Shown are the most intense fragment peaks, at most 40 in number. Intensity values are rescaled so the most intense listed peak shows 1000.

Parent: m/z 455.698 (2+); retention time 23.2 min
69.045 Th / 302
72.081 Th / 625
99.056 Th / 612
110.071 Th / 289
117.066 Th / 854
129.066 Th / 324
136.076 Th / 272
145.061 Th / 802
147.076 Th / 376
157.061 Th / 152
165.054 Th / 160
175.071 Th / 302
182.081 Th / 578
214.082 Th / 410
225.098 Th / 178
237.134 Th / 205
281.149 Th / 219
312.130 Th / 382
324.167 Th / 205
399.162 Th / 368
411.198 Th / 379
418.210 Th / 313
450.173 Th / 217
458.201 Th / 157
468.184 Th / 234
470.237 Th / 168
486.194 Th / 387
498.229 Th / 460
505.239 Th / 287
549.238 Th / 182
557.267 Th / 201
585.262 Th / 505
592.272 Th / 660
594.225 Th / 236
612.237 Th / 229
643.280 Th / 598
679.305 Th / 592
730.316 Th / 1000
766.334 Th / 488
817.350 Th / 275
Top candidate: GSSSSSHVY
Match probability: 99%
Mods: none | Chemical formula: C37H55N11O16 | Monoisotopic mass: 909.3828 Da | Explained intensity: 60% | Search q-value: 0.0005 | Protein: Polycystin-1-like protein 1 (PKD1L1, Q8TDX9) | Protein positions: 634-642 | Taxon: Homo sapiens | Order not fixed by the main ion series: G1-S2
Peaks accounted for: 182.08 y1+, 281.15 y2+, 418.21 y3+, 505.24 y4+, 592.27 y5+, 679.31 y6+, 766.33 y7+, 145.06 b2+, 214.08 b3-H2O+, 612.24 b7-H2O+, 117.07 a2+, 147.08 int(SS-CO), 157.06 int(SS-H2O), 175.07 int(SS), 225.10 int(SH), 237.13 int(HV), 312.13 int(SSH), 324.17 int(SHV), 399.16 int(SSSH), 411.20 int(SSHV), 72.08 Imm-V, 110.07 Imm-H, 136.08 Imm-Y

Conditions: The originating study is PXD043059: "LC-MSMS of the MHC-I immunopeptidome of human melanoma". organism=Homo sapiens. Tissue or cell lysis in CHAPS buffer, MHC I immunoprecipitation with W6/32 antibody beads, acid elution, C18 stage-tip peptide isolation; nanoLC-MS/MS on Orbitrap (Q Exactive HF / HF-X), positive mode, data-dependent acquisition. Experimental condition: extract: MHC class I immunoprecipitated peptides. The spectra come from peptides that were not subjected to protease digestion.